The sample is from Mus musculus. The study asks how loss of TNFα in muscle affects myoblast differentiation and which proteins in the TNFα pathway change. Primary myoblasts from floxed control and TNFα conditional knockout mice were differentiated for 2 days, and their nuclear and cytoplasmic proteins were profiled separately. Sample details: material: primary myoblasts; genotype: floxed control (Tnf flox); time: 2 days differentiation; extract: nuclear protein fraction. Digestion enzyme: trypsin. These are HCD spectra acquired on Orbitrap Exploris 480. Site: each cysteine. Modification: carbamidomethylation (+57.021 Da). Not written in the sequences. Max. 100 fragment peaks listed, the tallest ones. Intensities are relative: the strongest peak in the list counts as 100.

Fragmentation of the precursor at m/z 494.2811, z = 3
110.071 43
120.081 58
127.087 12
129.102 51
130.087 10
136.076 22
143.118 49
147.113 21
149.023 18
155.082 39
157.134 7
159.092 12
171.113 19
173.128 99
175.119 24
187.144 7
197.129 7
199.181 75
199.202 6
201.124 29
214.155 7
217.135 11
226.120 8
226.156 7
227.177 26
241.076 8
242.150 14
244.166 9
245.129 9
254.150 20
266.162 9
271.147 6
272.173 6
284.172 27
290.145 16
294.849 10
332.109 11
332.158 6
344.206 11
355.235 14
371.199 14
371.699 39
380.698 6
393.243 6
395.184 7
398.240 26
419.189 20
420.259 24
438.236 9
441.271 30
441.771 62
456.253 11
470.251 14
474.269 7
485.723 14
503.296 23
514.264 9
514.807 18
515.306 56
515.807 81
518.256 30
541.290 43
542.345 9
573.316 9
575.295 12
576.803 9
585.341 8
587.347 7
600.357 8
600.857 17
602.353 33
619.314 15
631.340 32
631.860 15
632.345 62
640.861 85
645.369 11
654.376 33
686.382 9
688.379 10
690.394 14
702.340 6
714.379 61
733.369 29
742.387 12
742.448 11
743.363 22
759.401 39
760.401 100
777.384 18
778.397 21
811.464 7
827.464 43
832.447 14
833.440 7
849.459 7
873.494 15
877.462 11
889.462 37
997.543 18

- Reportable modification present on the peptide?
  Negative.

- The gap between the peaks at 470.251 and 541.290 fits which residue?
  It works out to 71.039, which fits alanine (A) (residue mass 71.037).

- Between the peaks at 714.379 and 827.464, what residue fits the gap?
  The difference is 113.085, which corresponds to leucine or isoleucine (L/I), residue mass 113.084.

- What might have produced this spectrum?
  TVLRDEIIAWHK
ID confidence: 0.99

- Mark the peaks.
  a_2+ 173.128, y_10++ 640.861, y_10-NH3++ 632.345, b_6+ 714.379, y_1-H2O+ 129.102, y_4+ 541.290, b_7+ 827.464, imm H 110.071, y_5+ 654.376, b_2+ 201.124, y_2+ 284.172, y_1+ 147.113, y_10-H2O++ 631.860, y_11++ 690.394, y_3+ 470.251, imm W 159.092, y_1-NH3+ 130.087, y_2-H2O+ 266.162, a_6+ 686.382, int(LRDE) 514.264, b_5+ 585.341, int(AWH) 395.184, y_4++ 271.147
Probably mixed in: LLQLVEDR/2 at m/z 493.29, with y_1+ 175.119, b_2+ 227.177, y_2+ 290.145, b_3+ 355.235, y_3+ 419.189, y_4+ 518.256, y_5+ 631.340, y_6+ 759.401